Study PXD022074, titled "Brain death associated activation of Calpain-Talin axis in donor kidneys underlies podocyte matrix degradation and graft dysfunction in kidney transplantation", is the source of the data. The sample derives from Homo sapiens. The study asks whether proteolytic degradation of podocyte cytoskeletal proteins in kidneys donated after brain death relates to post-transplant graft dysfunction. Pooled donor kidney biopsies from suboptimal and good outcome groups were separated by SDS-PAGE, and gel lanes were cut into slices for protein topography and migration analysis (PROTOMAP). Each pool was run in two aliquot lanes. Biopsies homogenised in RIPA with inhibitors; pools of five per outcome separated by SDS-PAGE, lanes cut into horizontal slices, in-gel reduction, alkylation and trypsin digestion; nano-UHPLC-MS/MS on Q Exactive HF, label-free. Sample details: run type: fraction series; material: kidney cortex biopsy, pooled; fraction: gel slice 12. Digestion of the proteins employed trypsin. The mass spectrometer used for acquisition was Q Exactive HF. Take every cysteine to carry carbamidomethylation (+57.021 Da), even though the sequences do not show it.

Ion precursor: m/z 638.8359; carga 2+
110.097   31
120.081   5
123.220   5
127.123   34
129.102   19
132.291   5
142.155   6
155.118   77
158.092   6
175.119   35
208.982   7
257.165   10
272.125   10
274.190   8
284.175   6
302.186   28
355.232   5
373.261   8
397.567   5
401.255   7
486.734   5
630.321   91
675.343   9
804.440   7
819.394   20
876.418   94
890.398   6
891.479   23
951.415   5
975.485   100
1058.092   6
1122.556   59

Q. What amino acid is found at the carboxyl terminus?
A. R (arginine).

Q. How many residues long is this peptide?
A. The peptide has 12 residues.

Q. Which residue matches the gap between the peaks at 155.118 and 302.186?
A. The gap is 147.068, which matches phenylalanine (F), residue mass 147.068.

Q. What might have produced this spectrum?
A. [+26.0157]-KFVGGSGQVSER (0.90)

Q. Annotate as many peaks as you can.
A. 120.08 [immonium F] | 127.12 [a(1)] | 155.12 [b(1)] | 158.09 [y(1)-NH3] | 175.12 [y(1)] | 274.19 [a(2)] | 284.18 [b(2)-H2O] | 302.19 [b(2)] | 373.26 [a(3)] | 401.26 [b(3)] | 630.32 [p-NH3²⁺] | 675.34 [y(6)] | 819.39 [y(8)] | 876.42 [y(9)] | 975.49 [y(10)] | 1122.56 [y(11)]

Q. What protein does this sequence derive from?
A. Amine oxidase [flavin-containing] B (MAOB, P27338), residues 209 to 220; number of other genes with the same peptide: 1.

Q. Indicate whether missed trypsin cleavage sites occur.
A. 1 skipped, after K1.